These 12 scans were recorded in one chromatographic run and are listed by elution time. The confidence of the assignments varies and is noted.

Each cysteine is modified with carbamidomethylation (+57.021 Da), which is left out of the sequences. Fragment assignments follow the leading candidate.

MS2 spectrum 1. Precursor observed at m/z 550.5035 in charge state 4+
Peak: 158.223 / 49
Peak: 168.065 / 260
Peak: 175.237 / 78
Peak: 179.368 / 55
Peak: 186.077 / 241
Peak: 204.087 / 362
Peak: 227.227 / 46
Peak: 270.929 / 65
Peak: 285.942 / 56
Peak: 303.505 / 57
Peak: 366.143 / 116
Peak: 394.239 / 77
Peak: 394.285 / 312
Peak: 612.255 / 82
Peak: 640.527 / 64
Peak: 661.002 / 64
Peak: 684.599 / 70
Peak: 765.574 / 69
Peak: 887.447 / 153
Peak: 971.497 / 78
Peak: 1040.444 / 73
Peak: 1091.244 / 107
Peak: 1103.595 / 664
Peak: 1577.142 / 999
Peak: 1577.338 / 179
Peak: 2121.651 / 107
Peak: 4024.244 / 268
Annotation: none
Assignment: no reliable match

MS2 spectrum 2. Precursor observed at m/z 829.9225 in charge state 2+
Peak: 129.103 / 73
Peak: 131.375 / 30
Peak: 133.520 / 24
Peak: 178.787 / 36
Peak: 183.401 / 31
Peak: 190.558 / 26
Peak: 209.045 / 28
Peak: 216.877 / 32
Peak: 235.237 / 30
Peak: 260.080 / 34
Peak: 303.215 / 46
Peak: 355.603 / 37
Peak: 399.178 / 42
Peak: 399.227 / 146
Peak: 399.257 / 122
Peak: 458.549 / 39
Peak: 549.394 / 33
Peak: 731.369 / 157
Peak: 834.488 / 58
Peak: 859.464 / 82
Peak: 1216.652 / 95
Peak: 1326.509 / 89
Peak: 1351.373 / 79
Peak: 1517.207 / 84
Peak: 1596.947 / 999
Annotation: 303.215 = y2, 731.369 = y6, 859.464 = y7, 129.103 = y1-H2O
Assignment: QLDDAEKKPDSERK - 0.60

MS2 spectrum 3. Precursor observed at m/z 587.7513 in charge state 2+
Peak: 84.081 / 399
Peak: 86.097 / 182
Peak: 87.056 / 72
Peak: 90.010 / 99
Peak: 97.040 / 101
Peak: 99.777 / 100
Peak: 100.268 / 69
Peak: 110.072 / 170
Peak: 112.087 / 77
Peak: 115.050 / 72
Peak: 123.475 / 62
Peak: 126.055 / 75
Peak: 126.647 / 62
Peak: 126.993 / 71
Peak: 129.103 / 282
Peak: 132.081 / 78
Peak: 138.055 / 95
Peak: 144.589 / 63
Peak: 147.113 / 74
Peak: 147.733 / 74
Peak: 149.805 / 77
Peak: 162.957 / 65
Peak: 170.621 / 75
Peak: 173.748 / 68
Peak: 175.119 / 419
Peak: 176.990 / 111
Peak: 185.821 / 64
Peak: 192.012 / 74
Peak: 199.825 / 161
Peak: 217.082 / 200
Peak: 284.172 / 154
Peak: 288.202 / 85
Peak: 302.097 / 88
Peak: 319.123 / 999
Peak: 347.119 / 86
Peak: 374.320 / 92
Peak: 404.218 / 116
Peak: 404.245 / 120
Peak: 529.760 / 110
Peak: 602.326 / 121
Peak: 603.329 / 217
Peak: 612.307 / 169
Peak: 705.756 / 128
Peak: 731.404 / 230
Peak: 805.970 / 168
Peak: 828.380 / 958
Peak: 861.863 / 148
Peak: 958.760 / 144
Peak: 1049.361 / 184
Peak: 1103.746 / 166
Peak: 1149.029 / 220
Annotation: 147.113 = y1, 284.172 = y2, 612.307 = y5, 828.380 = y7, 347.119 = b2, 129.103 = y1-H2O, 319.123 = a2, 84.081 = Imm-K-NH3, 87.056 = Imm-N, 110.072 = Imm-H
Assignment: CWSEVNDHK - 0.60

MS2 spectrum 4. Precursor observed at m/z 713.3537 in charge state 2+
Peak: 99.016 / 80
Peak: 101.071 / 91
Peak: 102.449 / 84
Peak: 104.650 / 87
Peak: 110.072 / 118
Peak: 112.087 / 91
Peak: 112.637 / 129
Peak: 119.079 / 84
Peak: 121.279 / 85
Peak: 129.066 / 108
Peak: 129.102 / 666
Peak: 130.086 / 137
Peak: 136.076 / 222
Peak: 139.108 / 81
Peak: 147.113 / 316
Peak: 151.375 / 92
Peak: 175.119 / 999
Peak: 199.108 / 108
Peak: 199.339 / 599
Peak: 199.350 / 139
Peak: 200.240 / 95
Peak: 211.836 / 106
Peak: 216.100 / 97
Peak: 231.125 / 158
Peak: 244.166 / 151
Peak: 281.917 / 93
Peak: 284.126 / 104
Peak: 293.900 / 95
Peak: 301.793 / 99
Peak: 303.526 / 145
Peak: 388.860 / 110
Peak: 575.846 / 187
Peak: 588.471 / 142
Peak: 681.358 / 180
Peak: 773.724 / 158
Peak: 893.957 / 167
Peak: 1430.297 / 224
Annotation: none
Assignment: none found

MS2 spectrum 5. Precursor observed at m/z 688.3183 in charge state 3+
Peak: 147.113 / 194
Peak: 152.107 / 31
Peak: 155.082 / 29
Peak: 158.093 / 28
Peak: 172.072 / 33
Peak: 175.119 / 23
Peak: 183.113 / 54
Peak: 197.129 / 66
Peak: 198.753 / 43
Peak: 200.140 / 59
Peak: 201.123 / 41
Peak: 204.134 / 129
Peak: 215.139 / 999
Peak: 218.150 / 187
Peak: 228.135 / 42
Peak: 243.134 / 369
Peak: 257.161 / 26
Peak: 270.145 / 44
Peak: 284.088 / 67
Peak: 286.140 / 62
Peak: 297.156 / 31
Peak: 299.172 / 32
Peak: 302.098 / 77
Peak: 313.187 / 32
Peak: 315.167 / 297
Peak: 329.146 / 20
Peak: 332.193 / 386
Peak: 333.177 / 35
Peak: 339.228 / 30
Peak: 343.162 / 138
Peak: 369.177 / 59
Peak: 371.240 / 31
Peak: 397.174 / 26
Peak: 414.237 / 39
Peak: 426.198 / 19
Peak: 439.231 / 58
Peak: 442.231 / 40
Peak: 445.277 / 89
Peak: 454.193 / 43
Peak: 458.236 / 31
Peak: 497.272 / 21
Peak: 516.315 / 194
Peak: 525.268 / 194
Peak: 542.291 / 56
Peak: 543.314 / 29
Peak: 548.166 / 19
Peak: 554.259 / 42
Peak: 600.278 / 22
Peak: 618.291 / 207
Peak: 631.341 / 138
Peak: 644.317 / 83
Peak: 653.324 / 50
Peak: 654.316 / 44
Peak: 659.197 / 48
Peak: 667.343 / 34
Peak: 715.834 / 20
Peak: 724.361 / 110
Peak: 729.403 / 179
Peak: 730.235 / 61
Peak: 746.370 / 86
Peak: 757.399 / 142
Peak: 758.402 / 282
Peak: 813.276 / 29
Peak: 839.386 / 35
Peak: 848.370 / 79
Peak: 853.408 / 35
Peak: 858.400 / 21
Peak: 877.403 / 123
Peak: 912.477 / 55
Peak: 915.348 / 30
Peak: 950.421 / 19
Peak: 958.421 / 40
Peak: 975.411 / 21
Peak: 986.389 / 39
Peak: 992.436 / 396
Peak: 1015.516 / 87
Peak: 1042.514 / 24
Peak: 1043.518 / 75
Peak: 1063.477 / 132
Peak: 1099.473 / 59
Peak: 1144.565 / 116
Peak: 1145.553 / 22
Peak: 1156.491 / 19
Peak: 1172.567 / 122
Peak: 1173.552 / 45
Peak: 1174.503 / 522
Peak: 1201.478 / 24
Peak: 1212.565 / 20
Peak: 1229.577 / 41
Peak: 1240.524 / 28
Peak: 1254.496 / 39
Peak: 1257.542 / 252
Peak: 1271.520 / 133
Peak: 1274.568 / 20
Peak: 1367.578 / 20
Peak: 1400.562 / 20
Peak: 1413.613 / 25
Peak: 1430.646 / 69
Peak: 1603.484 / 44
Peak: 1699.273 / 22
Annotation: none
Assignment: no reliable match
Several fragments fit a peptide of similar m/z: RATEWLPGMEGK [z=2] - 147.113 = y1, 204.134 = y2, 333.177 = y3, 458.236 = b4, 618.291 = y6, 644.317 = b5, 757.399 = b6, 1042.514 = b9

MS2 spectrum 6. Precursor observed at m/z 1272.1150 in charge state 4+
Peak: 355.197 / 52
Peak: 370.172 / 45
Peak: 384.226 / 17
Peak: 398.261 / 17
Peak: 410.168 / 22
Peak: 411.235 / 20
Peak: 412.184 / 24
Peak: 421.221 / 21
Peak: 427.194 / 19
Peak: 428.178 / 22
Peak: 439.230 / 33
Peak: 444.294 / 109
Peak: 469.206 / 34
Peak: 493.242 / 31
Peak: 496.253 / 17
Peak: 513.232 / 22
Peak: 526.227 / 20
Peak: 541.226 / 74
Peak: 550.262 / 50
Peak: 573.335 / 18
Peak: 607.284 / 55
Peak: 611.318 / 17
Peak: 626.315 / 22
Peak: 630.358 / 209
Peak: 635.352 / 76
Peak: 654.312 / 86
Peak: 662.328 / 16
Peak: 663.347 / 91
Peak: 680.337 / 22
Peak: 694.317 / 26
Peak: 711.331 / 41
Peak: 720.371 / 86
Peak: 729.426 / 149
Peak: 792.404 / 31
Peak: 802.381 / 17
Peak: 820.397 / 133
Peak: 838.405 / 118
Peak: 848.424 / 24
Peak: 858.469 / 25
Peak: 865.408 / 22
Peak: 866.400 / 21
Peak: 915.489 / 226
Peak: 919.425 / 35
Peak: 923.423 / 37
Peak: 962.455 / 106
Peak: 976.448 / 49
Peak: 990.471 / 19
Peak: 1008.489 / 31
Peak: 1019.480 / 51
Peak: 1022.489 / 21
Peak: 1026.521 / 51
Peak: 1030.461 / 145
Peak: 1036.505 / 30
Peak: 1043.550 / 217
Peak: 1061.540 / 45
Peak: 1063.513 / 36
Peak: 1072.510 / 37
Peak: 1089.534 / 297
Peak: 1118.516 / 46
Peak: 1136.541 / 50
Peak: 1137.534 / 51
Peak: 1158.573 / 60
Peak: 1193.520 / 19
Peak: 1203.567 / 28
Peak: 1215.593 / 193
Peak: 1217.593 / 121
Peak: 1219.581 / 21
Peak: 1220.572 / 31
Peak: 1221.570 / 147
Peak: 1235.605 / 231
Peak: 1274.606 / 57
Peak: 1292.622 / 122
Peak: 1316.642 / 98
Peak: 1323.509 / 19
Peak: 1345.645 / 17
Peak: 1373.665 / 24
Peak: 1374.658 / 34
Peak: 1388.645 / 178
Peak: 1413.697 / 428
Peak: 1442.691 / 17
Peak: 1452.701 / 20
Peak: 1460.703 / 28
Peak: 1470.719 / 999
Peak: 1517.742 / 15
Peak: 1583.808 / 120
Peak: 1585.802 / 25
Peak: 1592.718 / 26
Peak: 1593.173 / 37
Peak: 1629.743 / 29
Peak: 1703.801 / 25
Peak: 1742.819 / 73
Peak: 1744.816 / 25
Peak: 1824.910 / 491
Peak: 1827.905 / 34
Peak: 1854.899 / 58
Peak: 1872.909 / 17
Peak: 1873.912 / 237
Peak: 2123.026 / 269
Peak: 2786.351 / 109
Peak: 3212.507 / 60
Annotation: none
Assignment: unidentified

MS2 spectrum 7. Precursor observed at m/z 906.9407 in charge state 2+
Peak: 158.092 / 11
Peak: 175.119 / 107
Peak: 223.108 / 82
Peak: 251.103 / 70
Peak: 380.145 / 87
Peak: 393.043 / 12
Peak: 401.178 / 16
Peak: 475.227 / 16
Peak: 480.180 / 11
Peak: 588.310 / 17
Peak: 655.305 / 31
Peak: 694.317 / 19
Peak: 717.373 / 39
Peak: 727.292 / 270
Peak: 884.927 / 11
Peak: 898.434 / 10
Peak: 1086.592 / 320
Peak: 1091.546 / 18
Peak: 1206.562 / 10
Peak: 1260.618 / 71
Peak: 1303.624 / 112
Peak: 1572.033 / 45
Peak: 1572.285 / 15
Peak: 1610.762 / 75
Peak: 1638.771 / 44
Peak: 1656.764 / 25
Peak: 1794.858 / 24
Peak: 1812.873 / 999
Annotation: none
Assignment: no reliable match

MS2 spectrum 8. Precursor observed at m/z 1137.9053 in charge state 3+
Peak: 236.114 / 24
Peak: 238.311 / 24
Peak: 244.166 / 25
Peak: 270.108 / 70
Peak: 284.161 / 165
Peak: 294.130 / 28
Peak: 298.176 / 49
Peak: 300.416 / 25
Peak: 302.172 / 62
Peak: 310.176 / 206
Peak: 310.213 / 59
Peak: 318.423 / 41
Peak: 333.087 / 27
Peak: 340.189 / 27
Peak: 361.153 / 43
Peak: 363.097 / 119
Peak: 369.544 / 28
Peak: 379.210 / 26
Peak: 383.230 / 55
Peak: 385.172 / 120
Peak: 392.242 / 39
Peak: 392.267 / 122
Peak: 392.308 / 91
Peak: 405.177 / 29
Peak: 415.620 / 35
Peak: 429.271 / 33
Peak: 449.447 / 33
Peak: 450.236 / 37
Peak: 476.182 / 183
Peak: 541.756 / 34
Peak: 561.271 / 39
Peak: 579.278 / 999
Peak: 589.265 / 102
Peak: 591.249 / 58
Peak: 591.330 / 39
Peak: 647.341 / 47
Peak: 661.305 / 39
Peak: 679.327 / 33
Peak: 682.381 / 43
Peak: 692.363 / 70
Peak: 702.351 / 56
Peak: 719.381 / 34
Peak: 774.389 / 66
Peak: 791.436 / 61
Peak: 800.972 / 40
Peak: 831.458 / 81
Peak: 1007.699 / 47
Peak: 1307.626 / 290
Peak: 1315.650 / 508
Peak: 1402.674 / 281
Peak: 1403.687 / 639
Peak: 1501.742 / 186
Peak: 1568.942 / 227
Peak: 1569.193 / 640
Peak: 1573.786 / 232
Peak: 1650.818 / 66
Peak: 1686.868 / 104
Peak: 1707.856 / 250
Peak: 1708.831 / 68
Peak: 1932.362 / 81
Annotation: 310.176 = y2, 579.278 = y5, 692.363 = y6, 791.436 = y7, 1650.818 = y14, 429.271 = b4, 561.271 = y5-H2O, 310.213 = b3-H2O, 270.108 = internal-PGD
Assignment: ITITTSTSQQSVLTDANGFYQLNHVIPGDYK - 0.60
Another precursor seems to contribute: DSCLILAVSPANSDLANSDALK [z=2] - 363.097 = b3, 476.182 = b4, 589.265 = b5, 702.351 = b6, 831.458 = y8, 1315.650 = y13, 1402.674 = y14, 1501.742 = y15

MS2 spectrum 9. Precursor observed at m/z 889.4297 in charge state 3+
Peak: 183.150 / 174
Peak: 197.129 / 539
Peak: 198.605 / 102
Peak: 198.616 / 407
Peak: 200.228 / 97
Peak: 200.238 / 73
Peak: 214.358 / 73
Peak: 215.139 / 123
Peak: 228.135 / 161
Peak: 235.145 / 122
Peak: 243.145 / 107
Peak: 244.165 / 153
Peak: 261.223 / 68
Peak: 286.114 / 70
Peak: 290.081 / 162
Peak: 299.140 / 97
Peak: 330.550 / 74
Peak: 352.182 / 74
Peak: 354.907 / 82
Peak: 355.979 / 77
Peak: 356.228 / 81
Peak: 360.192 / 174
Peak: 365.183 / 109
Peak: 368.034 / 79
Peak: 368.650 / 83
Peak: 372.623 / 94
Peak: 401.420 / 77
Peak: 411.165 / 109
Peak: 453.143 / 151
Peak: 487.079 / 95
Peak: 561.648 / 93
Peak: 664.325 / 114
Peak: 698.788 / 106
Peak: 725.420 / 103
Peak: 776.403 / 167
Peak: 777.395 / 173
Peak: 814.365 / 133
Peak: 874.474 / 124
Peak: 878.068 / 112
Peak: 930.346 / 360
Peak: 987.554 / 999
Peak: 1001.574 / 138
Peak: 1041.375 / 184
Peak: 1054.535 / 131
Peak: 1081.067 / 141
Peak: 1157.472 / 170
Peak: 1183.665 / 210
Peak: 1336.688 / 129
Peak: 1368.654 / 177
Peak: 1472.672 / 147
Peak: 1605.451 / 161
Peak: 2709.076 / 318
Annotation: none
Assignment: unknown

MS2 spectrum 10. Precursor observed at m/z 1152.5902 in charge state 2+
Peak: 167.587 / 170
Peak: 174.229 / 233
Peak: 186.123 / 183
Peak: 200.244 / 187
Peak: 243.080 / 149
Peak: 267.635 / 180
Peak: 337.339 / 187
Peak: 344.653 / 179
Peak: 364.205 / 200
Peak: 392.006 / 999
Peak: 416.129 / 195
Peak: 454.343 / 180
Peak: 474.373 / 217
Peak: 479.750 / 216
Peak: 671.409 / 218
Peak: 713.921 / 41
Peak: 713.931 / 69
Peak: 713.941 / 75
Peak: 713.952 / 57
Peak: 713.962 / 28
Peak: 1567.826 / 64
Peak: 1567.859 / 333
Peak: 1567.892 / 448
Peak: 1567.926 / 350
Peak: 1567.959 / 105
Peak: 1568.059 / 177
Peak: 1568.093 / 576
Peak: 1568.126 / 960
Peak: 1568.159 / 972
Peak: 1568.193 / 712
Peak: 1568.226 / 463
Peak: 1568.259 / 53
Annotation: none
Assignment: no reliable match

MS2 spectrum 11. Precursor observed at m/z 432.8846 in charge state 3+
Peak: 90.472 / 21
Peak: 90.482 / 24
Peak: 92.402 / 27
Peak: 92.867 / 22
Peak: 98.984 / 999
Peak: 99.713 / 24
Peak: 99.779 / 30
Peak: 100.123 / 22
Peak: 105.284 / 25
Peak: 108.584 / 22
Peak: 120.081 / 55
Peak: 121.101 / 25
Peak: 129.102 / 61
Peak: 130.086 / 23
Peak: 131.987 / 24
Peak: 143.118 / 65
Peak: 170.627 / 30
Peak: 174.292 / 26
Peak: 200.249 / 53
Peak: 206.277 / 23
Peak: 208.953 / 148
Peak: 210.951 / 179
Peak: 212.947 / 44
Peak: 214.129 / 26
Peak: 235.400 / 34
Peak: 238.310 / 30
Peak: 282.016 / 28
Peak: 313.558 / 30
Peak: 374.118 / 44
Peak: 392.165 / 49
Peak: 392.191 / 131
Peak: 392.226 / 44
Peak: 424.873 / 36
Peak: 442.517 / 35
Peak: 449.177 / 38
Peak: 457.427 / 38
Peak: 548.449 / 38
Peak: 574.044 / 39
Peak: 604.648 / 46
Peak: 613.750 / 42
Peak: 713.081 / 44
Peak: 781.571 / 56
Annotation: 392.165 = y3, 214.129 = y2-H2O, 120.081 = Imm-F
Assignment: KSDLFLSNCGR - 0.25

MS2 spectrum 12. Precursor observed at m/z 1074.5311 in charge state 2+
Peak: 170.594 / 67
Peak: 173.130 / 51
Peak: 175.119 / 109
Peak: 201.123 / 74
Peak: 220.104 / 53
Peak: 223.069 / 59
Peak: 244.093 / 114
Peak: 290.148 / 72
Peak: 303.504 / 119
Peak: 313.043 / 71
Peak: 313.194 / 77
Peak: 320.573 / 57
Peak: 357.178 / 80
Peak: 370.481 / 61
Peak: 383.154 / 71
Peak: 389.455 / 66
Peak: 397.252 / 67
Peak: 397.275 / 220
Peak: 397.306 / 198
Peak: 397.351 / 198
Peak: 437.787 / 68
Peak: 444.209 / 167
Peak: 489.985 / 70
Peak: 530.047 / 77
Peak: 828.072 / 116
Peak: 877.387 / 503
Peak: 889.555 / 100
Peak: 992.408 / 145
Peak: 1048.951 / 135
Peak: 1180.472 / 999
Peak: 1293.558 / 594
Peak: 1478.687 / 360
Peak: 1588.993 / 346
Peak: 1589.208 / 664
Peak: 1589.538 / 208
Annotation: none
Assignment: no peptide assigned

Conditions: The sample under study is from Schistosoma mansoni. The study maps the proteins of the esophagus and gut of adult Schistosoma mansoni to find vaccine candidates targeted by protective immunity. Dissected esophageal fragments and male heads were compared by shotgun proteomics with the posterior third of the male body, used as a reference proteome for relative quantification. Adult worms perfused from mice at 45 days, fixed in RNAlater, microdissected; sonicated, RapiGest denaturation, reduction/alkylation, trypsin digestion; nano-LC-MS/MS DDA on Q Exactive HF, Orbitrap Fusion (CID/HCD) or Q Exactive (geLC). The sample: material: esophageal fragment; time: adult, 45 days after mouse infection. Digestion enzyme: trypsin.